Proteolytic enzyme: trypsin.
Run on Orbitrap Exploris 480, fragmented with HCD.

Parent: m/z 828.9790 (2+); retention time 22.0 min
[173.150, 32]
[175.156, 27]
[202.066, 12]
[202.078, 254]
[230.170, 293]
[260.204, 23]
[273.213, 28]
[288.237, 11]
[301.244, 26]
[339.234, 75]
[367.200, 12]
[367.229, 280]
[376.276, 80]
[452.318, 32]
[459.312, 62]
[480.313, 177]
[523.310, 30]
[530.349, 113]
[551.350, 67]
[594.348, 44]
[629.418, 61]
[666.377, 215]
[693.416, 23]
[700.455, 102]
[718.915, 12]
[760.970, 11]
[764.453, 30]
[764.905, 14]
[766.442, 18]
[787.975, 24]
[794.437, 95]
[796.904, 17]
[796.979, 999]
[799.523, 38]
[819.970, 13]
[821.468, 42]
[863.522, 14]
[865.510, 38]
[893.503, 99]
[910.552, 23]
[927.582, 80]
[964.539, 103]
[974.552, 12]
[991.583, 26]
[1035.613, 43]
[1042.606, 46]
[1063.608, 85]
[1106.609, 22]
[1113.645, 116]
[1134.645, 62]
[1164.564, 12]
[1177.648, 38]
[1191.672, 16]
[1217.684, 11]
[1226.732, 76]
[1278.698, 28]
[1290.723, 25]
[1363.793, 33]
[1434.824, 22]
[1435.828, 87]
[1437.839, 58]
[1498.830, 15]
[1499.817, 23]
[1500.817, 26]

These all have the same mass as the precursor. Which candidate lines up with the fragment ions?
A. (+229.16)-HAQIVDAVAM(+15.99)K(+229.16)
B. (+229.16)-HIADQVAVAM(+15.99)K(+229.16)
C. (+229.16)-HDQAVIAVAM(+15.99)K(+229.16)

Option B, (+229.16)-HIADQVAVAM(+15.99)K(+229.16).

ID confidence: 99%
Interpreted peaks: y1 (376.276) | y2 (523.310) | y3 (594.348) | y4 (693.416) | y5 (764.453) | y6 (863.522) | y7 (991.583) | y8 (1106.609) | y9 (1177.648) | y10 (1290.723) | b1 (367.229) | b2 (480.313) | b3 (551.350) | b4 (666.377) | b5 (794.437) | b6 (893.503) | b7 (964.539) | b8 (1063.608) | b9 (1134.645) | y2-64 (459.312) | y3-64 (530.349) | y4-64 (629.418) | y5-64 (700.455) | y6-64 (799.523) | y7-64 (927.582) | y7-17 (974.552) | y8-64 (1042.606) | y9-64 (1113.645) | y10-64 (1226.732) | b10-64 (1217.684) | a1 (339.234) | a2 (452.318) | a5 (766.442) | a6 (865.510) | a8 (1035.613) | parent-64(2+) (796.979) | parent-18(2+) (819.970) | whole tag (230.170)